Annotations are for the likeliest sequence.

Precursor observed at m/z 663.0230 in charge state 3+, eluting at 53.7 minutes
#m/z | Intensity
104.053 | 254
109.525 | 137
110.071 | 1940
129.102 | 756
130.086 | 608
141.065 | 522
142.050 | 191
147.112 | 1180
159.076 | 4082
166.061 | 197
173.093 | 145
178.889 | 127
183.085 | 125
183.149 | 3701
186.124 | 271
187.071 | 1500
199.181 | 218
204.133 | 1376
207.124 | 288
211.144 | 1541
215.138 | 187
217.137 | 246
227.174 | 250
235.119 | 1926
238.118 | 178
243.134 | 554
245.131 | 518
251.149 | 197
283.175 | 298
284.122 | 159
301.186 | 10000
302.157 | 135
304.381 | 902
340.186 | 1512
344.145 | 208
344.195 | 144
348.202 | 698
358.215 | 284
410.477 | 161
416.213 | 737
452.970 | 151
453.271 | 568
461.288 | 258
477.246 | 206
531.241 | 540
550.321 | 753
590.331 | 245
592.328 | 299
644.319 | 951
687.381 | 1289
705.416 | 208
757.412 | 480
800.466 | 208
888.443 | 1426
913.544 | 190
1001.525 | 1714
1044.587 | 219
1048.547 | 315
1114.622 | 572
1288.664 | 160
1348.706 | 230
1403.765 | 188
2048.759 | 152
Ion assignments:
y1	147.112
y2	204.133
y3	301.186
y4	416.213
y5	531.241
y6	644.319
y7	757.412
y8	888.443
y9	1001.525
y10	1114.622
y12	1348.706
b2	187.071
b3	284.122
b10^2	550.321
y1-H2O	129.102
y1-NH3	130.086
y2-H2O	186.124
y3-H2O	283.175
a2	159.076
internal-PL-CO	183.149
internal-II-CO	199.181
internal-PH-CO	207.124
internal-PL	211.144
internal-LE-CO	215.138
internal-IM-CO	217.137
internal-II	227.174
internal-PH	235.119
internal-LE	243.134
internal-IM	245.131
internal-HI	251.149
internal-PLE	340.186
internal-IDD	344.145
internal-LPH	348.202
internal-IIM	358.215
internal-PLEL	453.271
internal-LPHI	461.288
internal-ELPH	477.246
internal-PHIIM	592.328
internal-PLELPH	687.381
imm(M)	104.053
imm(H)	110.071
Sequence: DAPLELPHIIMIIDDPGK 0.99
Modified residues: none; Calculated mass: 1986.0496 Da; Mass error: -1.2 ppm; Matched intensity: 90%; Neutral mass: 1986.047 Da

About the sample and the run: The biological source of the sample is Prorocentrum donghaiense. Experimental condition: material: cells (field phytoplankton); setting: coastal sea, dinoflagellate bloom area; extract: tryptic peptides, high-pH reversed-phase fraction. Protein cleavage by trypsin. Mass spectrometer: Q Exactive HF. Fragmentation method: HCD.